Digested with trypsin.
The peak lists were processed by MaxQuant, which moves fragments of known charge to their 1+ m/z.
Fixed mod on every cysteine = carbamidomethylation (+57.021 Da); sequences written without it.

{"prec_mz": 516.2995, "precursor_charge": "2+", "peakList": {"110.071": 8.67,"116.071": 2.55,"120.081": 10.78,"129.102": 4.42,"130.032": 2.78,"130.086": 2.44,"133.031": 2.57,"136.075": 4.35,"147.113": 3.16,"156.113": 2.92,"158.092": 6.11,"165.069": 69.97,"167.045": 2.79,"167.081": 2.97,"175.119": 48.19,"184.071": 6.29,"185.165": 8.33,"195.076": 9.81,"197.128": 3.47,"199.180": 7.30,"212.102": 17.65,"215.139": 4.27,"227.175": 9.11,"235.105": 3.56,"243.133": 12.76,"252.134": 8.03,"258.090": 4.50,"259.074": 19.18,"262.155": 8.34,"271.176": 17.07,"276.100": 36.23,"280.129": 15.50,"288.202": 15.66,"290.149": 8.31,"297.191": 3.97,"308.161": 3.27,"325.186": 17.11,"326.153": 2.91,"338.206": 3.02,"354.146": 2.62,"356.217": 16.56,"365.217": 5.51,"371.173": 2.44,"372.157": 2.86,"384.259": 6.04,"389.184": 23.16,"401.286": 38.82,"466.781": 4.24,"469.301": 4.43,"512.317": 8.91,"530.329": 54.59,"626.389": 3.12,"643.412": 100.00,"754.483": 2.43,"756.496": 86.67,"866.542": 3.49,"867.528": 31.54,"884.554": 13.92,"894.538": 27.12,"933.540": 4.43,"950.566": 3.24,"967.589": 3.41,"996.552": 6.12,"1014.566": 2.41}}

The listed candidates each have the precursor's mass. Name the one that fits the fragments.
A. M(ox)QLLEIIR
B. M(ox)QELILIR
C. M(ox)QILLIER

Answer: A (M(ox)QLLEIIR). Compare the matched b and y ions: 9 for A, 6 for B and 7 for C.

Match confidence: almost certain
Fragment ions:
ion	m/z
y1-NH3	158.092
y1	175.119
int(LL-CO)	199.180
b2-CH4SO	212.102
int(LE-CO)	215.139
int(LL)	227.175
int(LE)	243.133
b2-H2O	258.090
b2-NH3	259.074
y2-NH3	271.176
b2	276.100
y2	288.202
b3-CH4SO	325.186
int(LLE-H2O)	338.206
int(LLE)	356.217
b3-H2O	371.173
b3-NH3	372.157
y3-NH3	384.259
b3	389.184
y3	401.286
int(LLEI)	469.301
y4-H2O	512.317
y4	530.329
y5-NH3	626.389
y5	643.412
y6	756.496
y7-H2O	866.542
y7-NH3	867.528
y7	884.554